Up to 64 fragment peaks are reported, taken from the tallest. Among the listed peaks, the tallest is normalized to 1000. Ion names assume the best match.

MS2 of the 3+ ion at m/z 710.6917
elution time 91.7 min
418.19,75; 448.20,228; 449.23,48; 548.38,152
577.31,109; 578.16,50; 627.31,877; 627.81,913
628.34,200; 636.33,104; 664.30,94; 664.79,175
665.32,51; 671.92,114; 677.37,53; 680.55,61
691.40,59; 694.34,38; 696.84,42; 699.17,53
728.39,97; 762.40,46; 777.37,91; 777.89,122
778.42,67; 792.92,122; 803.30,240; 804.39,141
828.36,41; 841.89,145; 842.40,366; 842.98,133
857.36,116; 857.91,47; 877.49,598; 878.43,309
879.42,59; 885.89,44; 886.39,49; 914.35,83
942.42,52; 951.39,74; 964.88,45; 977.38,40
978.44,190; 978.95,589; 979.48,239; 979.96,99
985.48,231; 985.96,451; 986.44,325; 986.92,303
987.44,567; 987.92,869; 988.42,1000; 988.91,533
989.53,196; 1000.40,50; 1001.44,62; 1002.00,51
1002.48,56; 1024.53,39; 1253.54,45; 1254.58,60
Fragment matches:
448.20: y4
577.31: y5
803.30: y7
1253.54: y10
627.31: y10^2
857.36: y14^2
418.19: b1
691.40: b3
762.40: b4
877.49: b5
1024.53: b6
664.79: b8^2
777.89: b10^2
842.40: b11^2
914.35: b13^2
978.95: b14^2
942.42: y8-17
449.23: y4+i
578.16: y5+i
804.39: y7+i
878.43: b5+i
Candidate: (tmtpro)-LC(cam)LADFFRPEESGER
P(correct): 99%
Modifications: a TMTpro tag on the N-terminus and carbamidomethylation on C2; Elemental formula: C87[13C]7H145N23[15N]2O29S; Bond coverage: 10 of 14; Source protein: Methionine synthase (KY5_1460c, A0A291Q4M2); Protein positions: 1037-1051; Species: Streptomyces formicae; Observed mass: 2129.053 Da

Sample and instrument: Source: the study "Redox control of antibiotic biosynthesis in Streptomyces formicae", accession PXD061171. Derived from Streptomyces formicae. The sample: material: whole-cell biomass; medium: SFM agar; time: 5 days growth. Digestion of the proteins employed trypsin. Note that the data were acquired on Orbitrap Eclipse with CID fragmentation. Fragment tolerance: 0.5 m/z.